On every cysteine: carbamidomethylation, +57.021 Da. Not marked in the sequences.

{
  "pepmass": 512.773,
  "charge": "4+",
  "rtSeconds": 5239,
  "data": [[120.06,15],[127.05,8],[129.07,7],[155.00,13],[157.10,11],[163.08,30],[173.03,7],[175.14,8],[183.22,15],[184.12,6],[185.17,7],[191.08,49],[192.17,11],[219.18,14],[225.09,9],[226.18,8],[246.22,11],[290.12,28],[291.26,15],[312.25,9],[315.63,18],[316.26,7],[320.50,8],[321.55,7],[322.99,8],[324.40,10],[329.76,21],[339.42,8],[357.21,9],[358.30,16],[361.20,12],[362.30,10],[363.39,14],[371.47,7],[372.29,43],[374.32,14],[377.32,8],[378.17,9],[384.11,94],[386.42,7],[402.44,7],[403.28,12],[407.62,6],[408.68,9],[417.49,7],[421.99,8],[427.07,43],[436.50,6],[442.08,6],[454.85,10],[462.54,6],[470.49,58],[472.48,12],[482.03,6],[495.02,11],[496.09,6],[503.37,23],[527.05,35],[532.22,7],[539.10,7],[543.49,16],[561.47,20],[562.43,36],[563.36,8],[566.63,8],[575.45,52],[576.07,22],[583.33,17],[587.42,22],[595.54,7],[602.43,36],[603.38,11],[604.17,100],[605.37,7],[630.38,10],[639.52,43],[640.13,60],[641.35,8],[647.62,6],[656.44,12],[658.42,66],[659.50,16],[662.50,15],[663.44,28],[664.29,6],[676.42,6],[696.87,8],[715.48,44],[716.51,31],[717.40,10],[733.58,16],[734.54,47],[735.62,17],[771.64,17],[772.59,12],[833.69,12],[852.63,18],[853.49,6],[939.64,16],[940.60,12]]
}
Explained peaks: y1 175.14; y2 246.22; y3 374.32; y4 503.37; y5 602.43; y6 715.48; y6++ 358.30; y7 852.63; y8 939.64; y8++ 470.49; y9++ 527.05; y10++ 575.45; y10+++ 384.11; y11++ 604.17; y12++ 639.52; b4 587.42; b5 658.42; b5++ 329.76; b6++ 386.42; b7++ 421.99; y7++ or y12+++ 427.07; a5 or y12-H2O++ 630.38; y5 isotope 603.38; b5 isotope 659.50; y7 isotope 853.49; y8 isotope 940.60
Candidate: DWREALAGPISHLVEQAR (secure, 99%)
Modified residues: none; Backbone bonds with an ion: 14 of 17; Measured neutral mass: 2047.063 Da; Stretches of unproven order: D1-E4

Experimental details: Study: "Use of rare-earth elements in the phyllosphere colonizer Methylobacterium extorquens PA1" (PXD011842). The biological material was derived from Methylorubrum extorquens PA1. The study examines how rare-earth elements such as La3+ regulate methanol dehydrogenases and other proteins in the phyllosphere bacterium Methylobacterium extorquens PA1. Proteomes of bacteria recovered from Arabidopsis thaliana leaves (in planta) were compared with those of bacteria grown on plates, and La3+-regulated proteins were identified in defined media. Sample conditions: strain: PA1; material: bacterial cells. Proteins were subjected to digestion with trypsin. The spectra come from Orbitrap Fusion, and fragmentation was by HCD. Fragment masses are of low resolution, good to about 0.5 m/z.